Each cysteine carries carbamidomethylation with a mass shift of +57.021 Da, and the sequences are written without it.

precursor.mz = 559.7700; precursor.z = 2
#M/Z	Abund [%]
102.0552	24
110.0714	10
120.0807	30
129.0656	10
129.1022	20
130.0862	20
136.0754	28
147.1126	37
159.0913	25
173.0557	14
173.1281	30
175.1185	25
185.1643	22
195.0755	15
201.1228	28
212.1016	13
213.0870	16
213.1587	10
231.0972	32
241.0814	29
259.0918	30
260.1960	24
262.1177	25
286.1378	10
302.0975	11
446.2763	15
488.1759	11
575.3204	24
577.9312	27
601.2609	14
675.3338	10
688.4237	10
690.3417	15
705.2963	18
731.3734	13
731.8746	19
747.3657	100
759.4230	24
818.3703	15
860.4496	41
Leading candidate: EELGDEWLK
Probability correct: 0.99
Runners-up: none in contention
Mods: none | Molecular formula: C50H75N11O18 | Precursor error: -3.3 ppm | Matched intensity: 54% | Source protein: Deoxyribose-phosphate aldolase (DERA, Q9Y315) | Species: Homo sapiens | Residues whose order the peaks leave open: none
Interpreted peaks:
* 747.3657 = y6
* 860.4496 = y7
* 147.1126 = y1
* 231.0972 = a2
* 259.0918 = b2
* 241.0814 = b2-H2O
* 159.0913 = immonium W
* 102.0552 = a1
* 260.1960 = y2
* 575.3204 = y4
* 129.1022 = y1-H2O
* 130.0862 = y1-NH3
* 446.2763 = y3
* 690.3417 = y5
* 173.0557 = GD internal
* 488.1759 = GDEW internal
* 302.0975 = GDE internal
* 286.1378 = LGD internal

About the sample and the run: Taxonomy: Homo sapiens. Experimental condition: material: colorectal tissue, microdissected cells (FFPE); clinical group: normal mucosa. Cleavage enzyme: trypsin. The experiment used HCD for fragmentation.